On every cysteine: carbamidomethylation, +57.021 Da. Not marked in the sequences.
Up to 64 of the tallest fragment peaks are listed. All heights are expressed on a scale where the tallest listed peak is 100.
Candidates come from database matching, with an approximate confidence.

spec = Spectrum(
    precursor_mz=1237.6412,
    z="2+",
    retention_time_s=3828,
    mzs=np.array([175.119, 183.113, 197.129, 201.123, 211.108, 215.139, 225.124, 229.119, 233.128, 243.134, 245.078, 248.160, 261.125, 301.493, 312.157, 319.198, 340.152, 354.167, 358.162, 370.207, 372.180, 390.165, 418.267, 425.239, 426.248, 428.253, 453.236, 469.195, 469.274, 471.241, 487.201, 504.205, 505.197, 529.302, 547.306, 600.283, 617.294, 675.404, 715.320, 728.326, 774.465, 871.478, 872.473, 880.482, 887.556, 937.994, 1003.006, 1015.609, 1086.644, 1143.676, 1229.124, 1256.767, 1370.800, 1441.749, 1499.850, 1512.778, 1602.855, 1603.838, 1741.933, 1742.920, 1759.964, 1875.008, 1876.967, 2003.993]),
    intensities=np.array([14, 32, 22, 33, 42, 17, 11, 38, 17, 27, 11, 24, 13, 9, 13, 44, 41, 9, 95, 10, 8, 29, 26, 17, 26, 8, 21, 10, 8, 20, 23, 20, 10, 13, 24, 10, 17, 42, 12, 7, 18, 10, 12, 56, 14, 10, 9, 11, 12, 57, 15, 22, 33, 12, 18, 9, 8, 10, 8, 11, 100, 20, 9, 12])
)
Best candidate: EVEIEDPYENLGAQLVKEVATK
Reliability: almost certain
Competing matches: none in contention
Mods: none
Calculated monoisotopic mass: 2473.2588 Da
Error: +3.7 ppm
Explained intensity: 81%
Backbone bonds with an ion: 18 of 21
Observed mass: 2473.268 Da
Order taken from the database: E1-V2, P7-Y8, T21-K22
Annotated peaks:
201.123,a(2)
211.108,b(2)-18
215.139,int(EI-28)
225.124,int(EI-18)
229.119,b(2)
233.128,int(PY-28)
243.134,int(EI)
245.078,int(ED)
248.160,y(2)
261.125,int(PY)
319.198,y(3)
340.152,b(3)-18
358.162,b(3)
370.207,int(LGAQ)
390.165,int(PYE)
418.267,y(4)
428.253,int(KEVA)
453.236,b(4)-18
471.241,b(4)
487.201,int(EIED)
504.205,int(PYEN)
529.302,y(5)-18
547.306,y(5)
600.283,b(5)
617.294,int(PYENL)
675.404,y(6)
715.320,b(6)
774.465,y(7)
871.478,y(16)-18^2+
880.482,y(16)^2+
887.556,y(8)
937.994,y(17)^2+
1015.609,y(9)
1086.644,y(10)
1143.676,y(11)
1229.124,p-17^2+
1256.767,y(12)
1370.800,y(13)
1499.850,y(14)
1741.933,y(16)-18
1742.920,y(16)-17
1759.964,y(16)
1875.008,y(17)
2003.993,y(18)

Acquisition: The biological source of the sample is Streptomyces peucetius subsp. caesius. Peptides were produced with trypsin as the protease. Run on Q Exactive HF, fragmented with HCD.